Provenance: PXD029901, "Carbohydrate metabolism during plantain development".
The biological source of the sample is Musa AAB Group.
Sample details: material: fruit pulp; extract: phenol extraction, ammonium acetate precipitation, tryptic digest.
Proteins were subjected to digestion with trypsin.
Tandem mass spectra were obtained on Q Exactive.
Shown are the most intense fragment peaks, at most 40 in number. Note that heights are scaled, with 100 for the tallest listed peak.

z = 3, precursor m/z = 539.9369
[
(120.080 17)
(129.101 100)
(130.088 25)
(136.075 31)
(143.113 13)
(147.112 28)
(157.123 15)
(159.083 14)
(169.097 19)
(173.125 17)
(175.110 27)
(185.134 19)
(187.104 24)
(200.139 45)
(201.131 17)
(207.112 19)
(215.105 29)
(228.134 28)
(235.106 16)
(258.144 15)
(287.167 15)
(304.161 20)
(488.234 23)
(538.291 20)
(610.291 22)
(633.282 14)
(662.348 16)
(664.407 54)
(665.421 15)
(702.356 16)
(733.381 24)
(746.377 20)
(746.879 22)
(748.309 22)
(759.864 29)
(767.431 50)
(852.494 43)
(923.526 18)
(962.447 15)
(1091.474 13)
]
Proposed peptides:
#1 VDAIKETLDNDEQK: almost certain
Mods: none
Formula: C67H112N18O28
Monoisotopic mass: 1616.7893 Da
Mass error: -0.3 ppm
Backbone bonds with an ion: 8 of 13
Residues whose order the peaks leave open: A3-I4, T7-L8, N10-Q13
Fragment matches:
[
(120.080 17) "n/a"
(129.101 100) "y1-H2O+"
(130.088 25) "y1-NH3+"
(136.075 31) "n/a"
(143.113 13) "n/a"
(147.112 28) "y1+"
(157.123 15) "n/a"
(159.083 14) "n/a"
(169.097 19) "n/a"
(173.125 17) "n/a"
(175.110 27) "n/a"
(185.134 19) "n/a"
(187.104 24) "n/a"
(200.139 45) "n/a"
(201.131 17) "n/a"
(207.112 19) "n/a"
(215.105 29) "b2+"
(228.134 28) "n/a"
(235.106 16) "n/a"
(258.144 15) "a3+"
(287.167 15) "n/a"
(304.161 20) "n/a"
(488.234 23) "n/a"
(538.291 20) "n/a"
(610.291 22) "y10++"
(633.282 14) "y5+"
(662.348 16) "n/a"
(664.407 54) "n/a"
(665.421 15) "n/a"
(702.356 16) "y12++"
(733.381 24) "n/a"
(746.377 20) "n/a"
(746.879 22) "n/a"
(748.309 22) "y6+"
(759.864 29) "y13++"
(767.431 50) "n/a"
(852.494 43) "b8-H2O+"
(923.526 18) "n/a"
(962.447 15) "y8+"
(1091.474 13) "y9+"
]